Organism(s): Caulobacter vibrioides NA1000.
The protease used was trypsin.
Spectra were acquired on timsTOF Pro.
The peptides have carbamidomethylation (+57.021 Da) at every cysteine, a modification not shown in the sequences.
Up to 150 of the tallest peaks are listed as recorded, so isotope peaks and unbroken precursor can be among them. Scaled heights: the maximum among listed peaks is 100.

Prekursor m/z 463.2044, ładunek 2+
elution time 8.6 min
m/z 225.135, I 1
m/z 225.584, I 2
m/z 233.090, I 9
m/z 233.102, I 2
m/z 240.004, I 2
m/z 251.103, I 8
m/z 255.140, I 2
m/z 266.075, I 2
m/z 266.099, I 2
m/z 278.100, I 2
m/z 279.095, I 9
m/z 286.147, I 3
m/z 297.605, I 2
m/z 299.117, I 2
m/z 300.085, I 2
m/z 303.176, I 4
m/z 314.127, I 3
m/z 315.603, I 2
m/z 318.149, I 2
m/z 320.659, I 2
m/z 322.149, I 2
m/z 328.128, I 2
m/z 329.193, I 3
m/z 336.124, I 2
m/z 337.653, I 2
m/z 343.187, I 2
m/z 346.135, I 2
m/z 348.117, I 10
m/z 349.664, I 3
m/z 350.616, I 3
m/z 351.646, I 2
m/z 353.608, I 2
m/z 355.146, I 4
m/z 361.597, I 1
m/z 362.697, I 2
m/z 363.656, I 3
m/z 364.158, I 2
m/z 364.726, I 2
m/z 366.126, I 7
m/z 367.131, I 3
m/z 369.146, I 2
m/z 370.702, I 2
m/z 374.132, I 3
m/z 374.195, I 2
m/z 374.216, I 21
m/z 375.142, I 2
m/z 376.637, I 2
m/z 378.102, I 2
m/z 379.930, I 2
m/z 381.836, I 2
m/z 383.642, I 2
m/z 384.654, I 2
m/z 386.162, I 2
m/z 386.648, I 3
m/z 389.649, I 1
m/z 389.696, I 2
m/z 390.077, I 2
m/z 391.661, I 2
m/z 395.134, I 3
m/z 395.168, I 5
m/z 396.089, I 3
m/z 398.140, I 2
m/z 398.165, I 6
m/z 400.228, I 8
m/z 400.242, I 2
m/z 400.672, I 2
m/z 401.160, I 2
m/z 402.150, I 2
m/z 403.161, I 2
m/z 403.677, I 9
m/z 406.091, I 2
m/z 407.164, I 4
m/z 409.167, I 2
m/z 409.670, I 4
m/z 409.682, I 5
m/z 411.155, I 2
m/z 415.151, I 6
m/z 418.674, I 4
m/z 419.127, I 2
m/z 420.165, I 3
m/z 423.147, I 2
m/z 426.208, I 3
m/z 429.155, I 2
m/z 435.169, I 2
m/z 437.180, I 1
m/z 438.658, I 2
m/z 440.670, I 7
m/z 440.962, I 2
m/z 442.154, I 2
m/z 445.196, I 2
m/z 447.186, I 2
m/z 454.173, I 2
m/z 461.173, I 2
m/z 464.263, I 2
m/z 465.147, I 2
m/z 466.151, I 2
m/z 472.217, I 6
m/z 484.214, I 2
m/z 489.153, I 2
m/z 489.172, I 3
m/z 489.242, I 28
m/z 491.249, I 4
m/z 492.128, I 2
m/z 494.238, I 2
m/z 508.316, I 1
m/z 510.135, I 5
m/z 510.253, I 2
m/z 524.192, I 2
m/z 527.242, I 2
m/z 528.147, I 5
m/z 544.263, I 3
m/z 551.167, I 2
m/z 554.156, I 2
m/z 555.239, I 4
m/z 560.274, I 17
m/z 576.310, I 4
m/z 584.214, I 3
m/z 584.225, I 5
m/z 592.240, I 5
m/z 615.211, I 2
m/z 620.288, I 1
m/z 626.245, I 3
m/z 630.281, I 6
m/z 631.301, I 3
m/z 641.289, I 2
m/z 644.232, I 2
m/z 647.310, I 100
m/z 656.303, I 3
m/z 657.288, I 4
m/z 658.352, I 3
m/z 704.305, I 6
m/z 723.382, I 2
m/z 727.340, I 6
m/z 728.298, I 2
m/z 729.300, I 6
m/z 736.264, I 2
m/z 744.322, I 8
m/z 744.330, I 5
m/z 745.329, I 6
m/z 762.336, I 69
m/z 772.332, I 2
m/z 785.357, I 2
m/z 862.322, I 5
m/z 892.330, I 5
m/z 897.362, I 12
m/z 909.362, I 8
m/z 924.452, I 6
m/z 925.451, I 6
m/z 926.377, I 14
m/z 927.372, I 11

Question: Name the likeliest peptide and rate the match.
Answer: YDSADAQR
Confidence: 0.99
Not ruled out: n/a

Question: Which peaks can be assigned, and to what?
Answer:
m/z 303.176: y2
m/z 374.216: y3
m/z 489.242: y4
m/z 560.274: y5
m/z 647.310: y6
m/z 762.336: y7
m/z 279.095: b2
m/z 366.126: b3
m/z 286.147: y2-NH3
m/z 472.217: y4-NH3
m/z 630.281: y6-NH3
m/z 744.330: y7-H2O
m/z 348.117: b3-H2O
m/z 251.103: a2
m/z 367.131: b3 isotope

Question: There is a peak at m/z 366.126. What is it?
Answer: m/z 366.126: b3, the first 3 residues (YDS), charge 1+.

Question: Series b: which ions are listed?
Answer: b2 and b3.